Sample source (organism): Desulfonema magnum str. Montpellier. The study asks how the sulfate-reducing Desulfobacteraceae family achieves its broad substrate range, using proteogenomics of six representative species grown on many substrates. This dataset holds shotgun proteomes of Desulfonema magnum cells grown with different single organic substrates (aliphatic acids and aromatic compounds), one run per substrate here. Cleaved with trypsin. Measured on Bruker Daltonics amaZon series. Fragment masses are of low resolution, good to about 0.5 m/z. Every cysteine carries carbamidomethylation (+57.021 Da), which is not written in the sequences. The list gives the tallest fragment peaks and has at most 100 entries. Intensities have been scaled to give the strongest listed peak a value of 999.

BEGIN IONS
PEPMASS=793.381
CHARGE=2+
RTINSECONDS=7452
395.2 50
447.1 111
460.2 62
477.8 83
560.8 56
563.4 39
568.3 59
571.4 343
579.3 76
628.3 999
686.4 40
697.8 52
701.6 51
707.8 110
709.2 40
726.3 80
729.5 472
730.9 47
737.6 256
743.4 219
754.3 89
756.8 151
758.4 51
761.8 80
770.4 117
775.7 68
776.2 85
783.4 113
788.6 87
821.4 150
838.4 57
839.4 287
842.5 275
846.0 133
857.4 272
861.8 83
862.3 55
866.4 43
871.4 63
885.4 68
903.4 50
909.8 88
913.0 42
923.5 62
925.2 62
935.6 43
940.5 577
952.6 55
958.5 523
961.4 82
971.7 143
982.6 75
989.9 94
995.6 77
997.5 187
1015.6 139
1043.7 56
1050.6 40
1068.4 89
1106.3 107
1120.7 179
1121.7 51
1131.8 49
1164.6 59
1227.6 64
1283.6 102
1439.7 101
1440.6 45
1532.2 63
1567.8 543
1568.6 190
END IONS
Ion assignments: 560.8: y10++; 571.4: y5; 579.3: b5-H2O; 628.3: y6; 726.3: b6-H2O; 729.5: y7; 839.4: b7-H2O; 842.5: y8; 857.4: b7; 940.5: b8-H2O; 958.5: b8; 971.7: y9-H2O; 989.9: y9; 997.5: b9-H2O; 1015.6: b9; 1120.7: y10; 1121.7: y10 isotope; 1227.6: b11; 1283.6: y11; 1439.7: b13; 1440.6: b13 isotope
Proposed peptide: NTSYMFITGPDVIK, 0.99
Elemental formula: C72H112N16O22S | Monoisotopic mass: 1584.7858 Da | Explained intensity: 53% | Bonds covered: 9 of 13 | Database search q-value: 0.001 | Protein's organism: Desulfonema magnum | Neutral mass: 1584.747 Da | Order taken from the database: N1-S3, P10-D11, V12-I13